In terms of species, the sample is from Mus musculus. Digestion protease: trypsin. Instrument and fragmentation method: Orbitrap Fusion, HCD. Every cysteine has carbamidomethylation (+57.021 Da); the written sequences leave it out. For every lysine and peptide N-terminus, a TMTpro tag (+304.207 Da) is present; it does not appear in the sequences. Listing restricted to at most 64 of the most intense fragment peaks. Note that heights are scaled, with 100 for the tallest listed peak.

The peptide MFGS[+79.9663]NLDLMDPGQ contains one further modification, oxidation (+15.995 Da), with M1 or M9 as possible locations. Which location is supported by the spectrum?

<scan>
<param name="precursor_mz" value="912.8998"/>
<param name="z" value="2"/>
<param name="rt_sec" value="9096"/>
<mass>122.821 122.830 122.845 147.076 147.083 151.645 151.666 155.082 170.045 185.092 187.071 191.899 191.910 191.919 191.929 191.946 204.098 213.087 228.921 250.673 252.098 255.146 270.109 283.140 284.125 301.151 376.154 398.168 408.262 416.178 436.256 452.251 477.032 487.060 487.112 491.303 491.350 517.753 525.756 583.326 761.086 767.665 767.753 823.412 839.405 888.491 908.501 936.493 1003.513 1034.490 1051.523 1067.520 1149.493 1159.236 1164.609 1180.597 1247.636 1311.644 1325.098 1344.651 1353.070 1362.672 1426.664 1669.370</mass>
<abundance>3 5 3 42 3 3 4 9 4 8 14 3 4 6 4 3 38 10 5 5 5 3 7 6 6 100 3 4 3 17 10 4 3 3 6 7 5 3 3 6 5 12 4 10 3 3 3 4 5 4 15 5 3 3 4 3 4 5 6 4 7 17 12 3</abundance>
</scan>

The peptide is MFGS[+79.9663]NLDLM[+15.9949]DPGQ; the site is M9. A modification at M9 accounts for b1 at 436.256, b2 at 583.326 and b7 at 1149.493, whereas one at M1 does not.

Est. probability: 0.99
Assignments: 147.08 -> y1; 204.10 -> y2; 301.15 -> y3; 416.18 -> y4; 436.26 -> b1; 583.33 -> b2; 1149.49 -> b7; 187.07 -> y2-NH3; 283.14 -> y3-H2O; 284.13 -> y3-NH3; 398.17 -> y4-H2O; 823.41 -> b5-H3PO4; 936.49 -> b6-H3PO4; 1051.52 -> b7-H3PO4; 1164.61 -> b8-H3PO4; 1311.64 -> b9-H3PO4; 1426.66 -> b10-H3PO4; 408.26 -> a1; 155.08 -> int(PG); 185.09 -> int(DP-CO); 213.09 -> int(DP); 270.11 -> int(DPG); 376.15 -> int(DLM[+15.9949])